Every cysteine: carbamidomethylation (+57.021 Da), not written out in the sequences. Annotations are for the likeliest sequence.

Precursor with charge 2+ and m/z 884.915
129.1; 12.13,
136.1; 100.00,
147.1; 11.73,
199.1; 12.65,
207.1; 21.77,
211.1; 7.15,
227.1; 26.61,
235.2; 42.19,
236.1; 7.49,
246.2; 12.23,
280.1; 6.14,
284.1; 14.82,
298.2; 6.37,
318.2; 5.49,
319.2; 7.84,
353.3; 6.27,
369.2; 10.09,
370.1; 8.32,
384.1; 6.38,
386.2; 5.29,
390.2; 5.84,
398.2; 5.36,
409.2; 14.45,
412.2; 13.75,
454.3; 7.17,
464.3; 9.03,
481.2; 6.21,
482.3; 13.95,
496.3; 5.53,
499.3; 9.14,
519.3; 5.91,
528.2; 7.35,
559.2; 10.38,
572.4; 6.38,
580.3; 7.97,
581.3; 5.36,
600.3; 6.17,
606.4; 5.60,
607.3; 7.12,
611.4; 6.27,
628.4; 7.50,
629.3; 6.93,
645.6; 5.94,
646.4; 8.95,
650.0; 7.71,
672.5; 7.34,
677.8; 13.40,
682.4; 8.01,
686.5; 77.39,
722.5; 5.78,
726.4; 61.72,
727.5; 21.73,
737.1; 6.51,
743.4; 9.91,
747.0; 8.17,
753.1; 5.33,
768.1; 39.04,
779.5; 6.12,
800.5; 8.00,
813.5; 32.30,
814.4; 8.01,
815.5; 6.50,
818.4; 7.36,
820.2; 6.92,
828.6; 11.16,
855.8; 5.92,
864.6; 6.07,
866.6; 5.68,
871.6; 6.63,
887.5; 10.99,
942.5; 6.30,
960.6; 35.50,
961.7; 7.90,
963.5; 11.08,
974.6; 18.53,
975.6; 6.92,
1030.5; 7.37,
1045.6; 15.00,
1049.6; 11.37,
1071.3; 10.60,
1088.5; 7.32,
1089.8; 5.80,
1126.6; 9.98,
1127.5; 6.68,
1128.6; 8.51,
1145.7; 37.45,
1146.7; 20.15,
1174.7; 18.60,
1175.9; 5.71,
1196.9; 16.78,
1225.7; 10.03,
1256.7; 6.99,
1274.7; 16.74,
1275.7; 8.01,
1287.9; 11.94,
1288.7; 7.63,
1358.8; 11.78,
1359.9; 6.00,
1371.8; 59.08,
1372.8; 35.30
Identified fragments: y1+ +K 147.1, y2+ +V 246.2, y3+ +Y 409.2, y4+ +Y 572.4, y6+ +PG 726.4, y7+ +S 813.5, y8+ +F 960.6, y9+ +Q 1088.5, y10+ +G 1145.7, y11+ +E 1274.7, y12+ +P 1371.8, y12++ 686.5, y13++ +Y 768.1, b2+ +YA 235.2, b3+ +Y 398.2, y5-H2O+ 611.4, y8-H2O+ 942.5, y10-NH3+ 1128.6, y11-H2O+ 1256.7, b5-H2O+ 606.4, a2+ 207.1, y6+ isotope 727.5, y7+ isotope 814.4, y8+ isotope 961.7, y10+ isotope 1146.7, y11+ isotope 1275.7, y12+ isotope 1372.8
Peptide: YAYPEGQFSPGYYVK
Match confidence: confident
Share of listed intensity explained: 45%; Bonds covered: 12 of 14; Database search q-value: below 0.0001; Protein match: Uncharacterized protein (TGME49_284620, S8FB83); Taxon: Toxoplasma gondii; Neutral mass: 1767.815 Da

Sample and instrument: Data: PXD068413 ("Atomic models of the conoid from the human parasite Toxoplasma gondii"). Sample source (organism): Toxoplasma gondii. Proteins were subjected to digestion with trypsin. What were the spectra measured on? Orbitrap Eclipse. Fragment tolerance: 0.5 m/z.